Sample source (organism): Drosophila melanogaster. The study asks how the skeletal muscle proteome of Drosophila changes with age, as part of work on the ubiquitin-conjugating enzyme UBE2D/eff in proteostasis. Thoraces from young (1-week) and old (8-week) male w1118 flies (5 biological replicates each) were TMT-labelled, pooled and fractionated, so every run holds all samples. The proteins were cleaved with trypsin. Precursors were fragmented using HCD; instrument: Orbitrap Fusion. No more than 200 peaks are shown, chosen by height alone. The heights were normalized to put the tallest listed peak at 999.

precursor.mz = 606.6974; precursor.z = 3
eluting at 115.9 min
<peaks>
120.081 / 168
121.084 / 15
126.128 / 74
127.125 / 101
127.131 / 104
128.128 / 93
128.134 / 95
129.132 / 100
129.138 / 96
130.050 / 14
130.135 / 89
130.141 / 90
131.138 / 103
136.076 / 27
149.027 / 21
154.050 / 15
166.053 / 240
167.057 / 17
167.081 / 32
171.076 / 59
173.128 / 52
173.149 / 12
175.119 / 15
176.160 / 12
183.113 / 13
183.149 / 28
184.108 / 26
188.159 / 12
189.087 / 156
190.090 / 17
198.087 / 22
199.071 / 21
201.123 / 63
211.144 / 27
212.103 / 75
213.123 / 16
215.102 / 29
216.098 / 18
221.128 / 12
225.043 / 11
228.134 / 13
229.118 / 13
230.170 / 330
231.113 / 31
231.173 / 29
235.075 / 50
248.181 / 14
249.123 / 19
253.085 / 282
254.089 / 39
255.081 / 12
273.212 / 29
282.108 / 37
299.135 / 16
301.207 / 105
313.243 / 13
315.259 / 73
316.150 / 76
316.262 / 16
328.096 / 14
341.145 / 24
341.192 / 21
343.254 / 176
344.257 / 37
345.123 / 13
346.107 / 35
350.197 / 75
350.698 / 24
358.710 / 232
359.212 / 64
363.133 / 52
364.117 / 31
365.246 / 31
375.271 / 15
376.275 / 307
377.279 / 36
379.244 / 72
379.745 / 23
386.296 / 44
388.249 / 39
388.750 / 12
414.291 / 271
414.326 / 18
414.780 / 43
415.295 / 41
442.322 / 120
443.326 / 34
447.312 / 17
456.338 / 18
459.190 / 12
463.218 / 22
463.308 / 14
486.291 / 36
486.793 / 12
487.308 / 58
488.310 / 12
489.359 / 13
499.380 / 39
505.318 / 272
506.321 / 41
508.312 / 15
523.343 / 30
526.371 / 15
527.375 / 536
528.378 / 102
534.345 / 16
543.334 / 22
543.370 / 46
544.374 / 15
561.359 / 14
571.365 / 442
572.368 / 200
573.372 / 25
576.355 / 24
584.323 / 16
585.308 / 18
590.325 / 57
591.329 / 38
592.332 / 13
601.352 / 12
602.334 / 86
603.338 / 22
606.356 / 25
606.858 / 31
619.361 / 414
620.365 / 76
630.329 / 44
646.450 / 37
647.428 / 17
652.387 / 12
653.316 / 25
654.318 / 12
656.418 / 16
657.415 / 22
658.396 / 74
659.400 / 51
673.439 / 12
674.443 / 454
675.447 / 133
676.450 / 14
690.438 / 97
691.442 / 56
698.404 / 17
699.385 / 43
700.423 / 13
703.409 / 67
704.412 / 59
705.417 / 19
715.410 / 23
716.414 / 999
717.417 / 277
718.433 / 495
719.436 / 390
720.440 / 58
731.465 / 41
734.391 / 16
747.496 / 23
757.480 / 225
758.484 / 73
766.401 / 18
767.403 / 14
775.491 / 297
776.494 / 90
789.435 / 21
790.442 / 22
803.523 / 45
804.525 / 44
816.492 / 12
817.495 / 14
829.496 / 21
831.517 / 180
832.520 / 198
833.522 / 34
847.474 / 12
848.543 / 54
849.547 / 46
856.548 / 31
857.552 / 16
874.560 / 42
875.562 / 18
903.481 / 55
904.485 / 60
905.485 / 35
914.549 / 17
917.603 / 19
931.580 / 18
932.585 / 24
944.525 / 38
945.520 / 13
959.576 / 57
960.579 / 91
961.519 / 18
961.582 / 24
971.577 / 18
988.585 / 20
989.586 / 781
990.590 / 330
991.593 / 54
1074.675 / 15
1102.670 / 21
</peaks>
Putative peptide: [+229.1629]-ALLFTVDIPNEK[+229.1629] (prob. 0.99)
Mods: a TMT 6/10/11-plex tag on the N-terminus and a TMT 6/10/11-plex tag on K12
Monoisotopic mass: 1817.0704 Da
Precursor mass error: -0.0 ppm
Matched intensity: 60%
Cleavages seen: 11 of 11
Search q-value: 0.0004
From protein: Beta galactosidase, isoform A (Gal, Q9VMJ5)
Species: Drosophila melanogaster
Precursor neutral mass: 1817.070 Da
Peak labels: 376.275 (y1) | 505.318 (y2) | 619.361 (y3) | 716.414 (y4) | 358.710 (y4++) | 829.496 (y5) | 944.525 (y6) | 301.207 (b1) | 414.291 (b2) | 527.375 (b3) | 674.443 (b4) | 775.491 (b5) | 874.560 (b6) | 989.586 (b7) | 1102.670 (b8) | 487.308 (y2-H2O) | 601.352 (y3-H2O) | 602.334 (y3-NH3) | 698.404 (y4-H2O) | 699.385 (y4-NH3) | 350.197 (y4-NH3++) | 757.480 (b5-H2O) | 856.548 (b6-H2O) | 971.577 (b7-H2O) | 273.212 (a1) | 386.296 (a2) | 499.380 (a3) | 646.450 (a4) | 747.496 (a5) | 1074.675 (a8) | 173.128 (TV-CO internal) | 183.113 (TV-H2O internal) | 183.149 (IP-CO internal) | 184.108 (PN-CO internal) | 201.123 (TV internal) | 211.144 (IP internal) | 212.103 (PN internal) | 215.102 (VD internal) | 221.128 (FT-CO internal) | 229.118 (DI internal) | 231.113 (FT-H2O internal) | 249.123 (FT internal) | 316.150 (TVD internal) | 341.145 (PNE internal) | 463.218 (FTVD internal) | 120.081 (immonium F) | 230.170 (cleaved tag) | 126.128 (tag reporter) | 127.125 (tag reporter) | 127.131 (tag reporter) | 128.128 (tag reporter) | 128.134 (tag reporter) | 129.132 (tag reporter) | 129.138 (tag reporter) | 130.135 (tag reporter) | 130.141 (tag reporter) | 131.138 (tag reporter) | 121.084 (immonium F 13C) | 231.173 (cleaved tag 13C) | 350.698 (y4-NH3++ 13C) | 359.212 (y4++ 13C) | 377.279 (y1 13C) | 415.295 (b2 13C) | 488.310 (y2-H2O 13C) | 506.321 (y2 13C) | 528.378 (b3 13C) | 603.338 (y3-NH3 13C) | 620.365 (y3 13C) | 675.447 (b4 13C) | 676.450 (b4 13C2) | 717.417 (y4 13C) | 758.484 (b5-H2O 13C) | 776.494 (b5 13C) | 857.552 (b6-H2O 13C) | 875.562 (b6 13C) | 945.520 (y6 13C) | 990.590 (b7 13C) | 991.593 (b7 13C2)